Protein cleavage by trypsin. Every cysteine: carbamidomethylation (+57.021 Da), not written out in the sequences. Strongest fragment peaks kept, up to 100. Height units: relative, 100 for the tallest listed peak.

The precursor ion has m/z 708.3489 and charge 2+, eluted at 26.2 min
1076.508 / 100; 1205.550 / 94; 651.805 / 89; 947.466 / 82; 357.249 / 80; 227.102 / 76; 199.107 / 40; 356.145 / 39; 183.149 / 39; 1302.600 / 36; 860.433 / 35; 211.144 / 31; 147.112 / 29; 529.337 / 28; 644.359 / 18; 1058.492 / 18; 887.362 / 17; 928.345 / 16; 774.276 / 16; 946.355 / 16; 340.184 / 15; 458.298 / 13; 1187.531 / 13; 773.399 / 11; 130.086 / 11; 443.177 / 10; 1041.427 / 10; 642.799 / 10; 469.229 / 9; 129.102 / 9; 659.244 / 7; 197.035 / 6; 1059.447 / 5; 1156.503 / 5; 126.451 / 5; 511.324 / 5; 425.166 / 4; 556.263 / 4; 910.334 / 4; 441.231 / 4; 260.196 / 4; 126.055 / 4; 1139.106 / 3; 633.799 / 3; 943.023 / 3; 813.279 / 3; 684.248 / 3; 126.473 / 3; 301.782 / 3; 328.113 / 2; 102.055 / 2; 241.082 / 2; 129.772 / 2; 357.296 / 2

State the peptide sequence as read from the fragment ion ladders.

The neutral mass calculated from the precursor m/z 708.3489 and charge 2+ is 1414.683 Da.

We read the y series from the C-terminus, starting from water plus a proton (19.018):
y1 147.112: +128.094 = K
y2 260.196: +113.084 = L/I
y3 357.249: +97.053 = P
y4 458.298: +101.049 = T
y5 529.337: +71.039 = A
y6 644.359: +115.022 = D
y7 773.399: +129.040 = E
y8 860.433: +87.034 = S
y9 947.466: +87.033 = S
y10 1076.508: +129.042 = E
y11 1205.550: +129.042 = E
y12 1302.600: +97.050 = P
Delta mass, final y ion to intact peptide (MH+): 113.09 = L/I

Reading the b ions from the N-terminus, with a proton (1.007) as the start:
b2 211.144: +210.137 = a gap, perhaps L/I + P
b3 340.184: +129.040 = E
b4 469.229: +129.045 = E
b5 556.263: +87.034 = S
b 887.362: +331.099 = a gap, not read here
b 1059.447: +172.085 = a gap, perhaps A + T
b 1156.503: +97.056 = P
Subtract the last b ion from the whole peptide (MH+, less water): 241.18 = a gap, perhaps K + L/I

The peptide in the match is IPEESSEDATPIK, at 1414.683 Da by calculation. Caveat: nothing in these steps tells L from I.

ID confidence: very strong
Labelled peaks:
147.112 → y(1)+
260.196 → y(2)+
357.249 → y(3)+
458.298 → y(4)+
529.337 → y(5)+
644.359 → y(6)+
773.399 → y(7)+
860.433 → y(8)+
947.466 → y(9)+
1076.508 → y(10)+
1205.550 → y(11)+
1302.600 → y(12)+
651.805 → y(12)++
211.144 → b(2)+
340.184 → b(3)+
469.229 → b(4)+
556.263 → b(5)+
887.362 → b(8)+
1059.447 → b(10)+
1156.503 → b(11)+
129.102 → y(1)-H2O+
130.086 → y(1)-NH3+
511.324 → y(5)-H2O+
1058.492 → y(10)-H2O+
1187.531 → y(11)-H2O+
642.799 → y(12)-H2O++
1041.427 → b(10)-H2O+
183.149 → a(2)+
441.231 → a(4)+
199.107 → int(TP)
227.102 → int(PE)
356.145 → int(PEE)
443.177 → int(PEES)
102.055 → imm E